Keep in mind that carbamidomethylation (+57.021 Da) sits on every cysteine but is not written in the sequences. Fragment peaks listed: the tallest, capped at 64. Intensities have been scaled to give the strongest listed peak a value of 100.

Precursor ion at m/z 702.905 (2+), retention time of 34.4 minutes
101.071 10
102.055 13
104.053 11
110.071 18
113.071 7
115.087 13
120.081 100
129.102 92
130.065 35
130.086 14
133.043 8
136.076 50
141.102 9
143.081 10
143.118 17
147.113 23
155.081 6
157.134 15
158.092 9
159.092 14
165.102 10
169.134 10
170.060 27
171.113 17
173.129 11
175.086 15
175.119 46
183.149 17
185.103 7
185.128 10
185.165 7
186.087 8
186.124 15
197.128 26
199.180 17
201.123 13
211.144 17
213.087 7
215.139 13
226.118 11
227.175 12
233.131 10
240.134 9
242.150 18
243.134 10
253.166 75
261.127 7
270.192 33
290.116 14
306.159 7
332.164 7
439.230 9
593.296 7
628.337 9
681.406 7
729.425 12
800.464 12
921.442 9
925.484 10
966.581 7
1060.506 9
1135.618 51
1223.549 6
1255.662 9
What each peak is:
175.119 → y1
439.230 → y3
925.484 → y7
1135.618 → y9
270.192 → b2
966.581 → b8
158.092 → y1-NH3
253.166 → b2-NH3
102.055 → imm E
104.053 → imm M
136.076 → imm Y
Peptide matches:
#1 LRPILMLETYR (prob. 90%)
Elemental formula: C64H109N17O16S | Calculated mass: 1403.7959 Da | Matched intensity: 28% | Bonds covered: 4 of 10 | Protein match: Farnesyl diphosphate synthase (RIL182_01733, C7GCD1) | Measured neutral mass: 1403.795 Da
Probably co-isolated: AAM(ox)LAIM(ox)NPDDKAGLEAALR (3+, m/z 701.69): b2 143.081, b3 290.116, y7 729.425, y8 800.464, y12 1255.662

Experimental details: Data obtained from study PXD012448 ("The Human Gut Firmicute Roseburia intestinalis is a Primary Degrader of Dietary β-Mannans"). Source organism: Roseburia intestinalis L1-82. The sample: strain: L1-82; genome: PRJNA30005; medium: YCFA with 0.5% glucose; time: mid-exponential phase. The enzyme used for digestion was trypsin. Instrument: Q Exactive, HCD.